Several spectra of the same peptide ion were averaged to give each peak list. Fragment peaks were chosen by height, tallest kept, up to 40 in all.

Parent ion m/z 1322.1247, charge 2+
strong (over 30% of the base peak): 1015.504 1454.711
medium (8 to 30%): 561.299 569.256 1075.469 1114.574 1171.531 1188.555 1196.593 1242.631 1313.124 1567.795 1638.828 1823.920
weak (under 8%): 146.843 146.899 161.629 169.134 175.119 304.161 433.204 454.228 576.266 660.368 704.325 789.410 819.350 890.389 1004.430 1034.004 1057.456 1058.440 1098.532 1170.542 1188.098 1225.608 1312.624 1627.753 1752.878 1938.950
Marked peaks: 175.119 [y1] | 304.161 [y2] | 433.204 [y3] | 561.299 [y4] | 660.368 [y5] | 789.410 [y6] | 1015.504 [y8] | 1114.574 [y9] | 1242.631 [y10] | 1454.711 [y12] | 1567.795 [y13] | 1638.828 [y14] | 576.266 [b5] | 704.325 [b7] | 819.350 [b8] | 890.389 [b9] | 1170.542 [b22++] | 1225.608 [y10-NH3] | 1188.555 [y22-NH3++] | 1058.440 [b11-H2O] | 1171.531 [b12-H2O] | 1313.124 [precursor-H2O++] | 454.228 [int LPDQ] | 569.256 [int PVEGAD]
Call: YSPVEGADAN[Deamidated]ALPDQVPEEVKEER (0.99)
Modified residues: deamidation on N10 | Calculated mass: 2642.2348 Da | Matched intensity: 77% | Residues whose order the peaks leave open: Y1-E5, G6-A7, P13-D14, P17-E18

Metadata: Material from Escherichia coli was analysed. Fragmentation by HCD.